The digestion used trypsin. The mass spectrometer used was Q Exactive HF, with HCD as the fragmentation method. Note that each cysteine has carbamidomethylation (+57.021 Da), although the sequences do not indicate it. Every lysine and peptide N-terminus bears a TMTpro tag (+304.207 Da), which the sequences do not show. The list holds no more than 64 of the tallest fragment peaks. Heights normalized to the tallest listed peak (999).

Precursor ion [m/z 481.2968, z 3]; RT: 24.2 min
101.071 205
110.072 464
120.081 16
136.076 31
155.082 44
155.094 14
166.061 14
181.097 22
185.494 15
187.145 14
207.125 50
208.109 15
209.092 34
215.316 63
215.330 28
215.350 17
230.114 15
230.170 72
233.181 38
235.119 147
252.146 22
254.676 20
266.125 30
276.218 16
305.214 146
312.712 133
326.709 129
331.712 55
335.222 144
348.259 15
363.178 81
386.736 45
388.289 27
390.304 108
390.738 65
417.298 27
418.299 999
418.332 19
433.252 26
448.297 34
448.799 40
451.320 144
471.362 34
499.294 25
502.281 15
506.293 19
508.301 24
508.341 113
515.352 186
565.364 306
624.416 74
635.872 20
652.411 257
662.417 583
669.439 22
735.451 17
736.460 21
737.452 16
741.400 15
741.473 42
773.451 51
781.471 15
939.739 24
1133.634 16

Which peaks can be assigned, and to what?
451.320: y1; 508.341: y2; 254.676: y2²⁺; 565.364: y3; 662.417: y4; 331.712: y4²⁺; 418.299: b1; 515.352: b2; 652.411: b3; 326.709: b3²⁺; 390.738: b4²⁺; 773.451: y5-NH3; 390.304: a1; 624.416: a3; 155.082: internal PG; 207.125: internal PH-CO; 235.119: internal PH; 266.125: internal HQ; 363.178: internal PHQ; 101.071: imm. Q; 110.072: imm. H; 305.214: tag ion

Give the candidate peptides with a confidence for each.
- LPHQPGGK (confidence 99%)